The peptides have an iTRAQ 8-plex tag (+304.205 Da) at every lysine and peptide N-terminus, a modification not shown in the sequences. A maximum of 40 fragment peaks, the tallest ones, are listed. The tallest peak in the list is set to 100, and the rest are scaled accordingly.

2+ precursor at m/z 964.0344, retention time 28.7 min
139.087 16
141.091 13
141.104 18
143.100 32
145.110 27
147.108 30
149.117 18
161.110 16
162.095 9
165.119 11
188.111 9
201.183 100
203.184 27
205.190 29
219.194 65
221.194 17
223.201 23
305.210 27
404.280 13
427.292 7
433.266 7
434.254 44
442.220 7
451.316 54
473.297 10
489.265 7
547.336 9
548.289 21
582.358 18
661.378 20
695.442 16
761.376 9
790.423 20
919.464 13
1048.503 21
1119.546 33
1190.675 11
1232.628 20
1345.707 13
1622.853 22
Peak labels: y1 +K (451.316) | y2 +M (582.358) | y3 +L (695.442) | b1 +E (434.254) | b2 +N (548.289) | b3 +L (661.378) | b4 +E (790.423) | b5 +E (919.464) | b6 +E (1048.503) | b7 +A (1119.546) | b8 +I (1232.628) | b9 +L (1345.707) | tag ion (305.210)
Candidate: ENLEEEAILMK, confident, 99%
Molecular formula: C70[13C]14H143N19[15N]2O27S; Precursor mass error: -2.6 ppm; Intensity explained: 36%; Protein match: NADH dehydrogenase [ubiquinone] 1 alpha subcomplex subunit 13 (A0A3Q1F6X1); Residues: 89-99

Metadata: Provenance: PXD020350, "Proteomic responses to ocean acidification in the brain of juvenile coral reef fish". Source species: Acanthochromis polyacanthus. Sample details: material: whole brain; time: juvenile, 5 weeks old; extract: protein, tryptic peptides, SCX fractionated; mixed channels: control and elevated CO2 (short-term, long-term, inter-generational) for sensitive and tolerant parental phenotypes. Protease used: trypsin. The measurements were made on Q Exactive HF.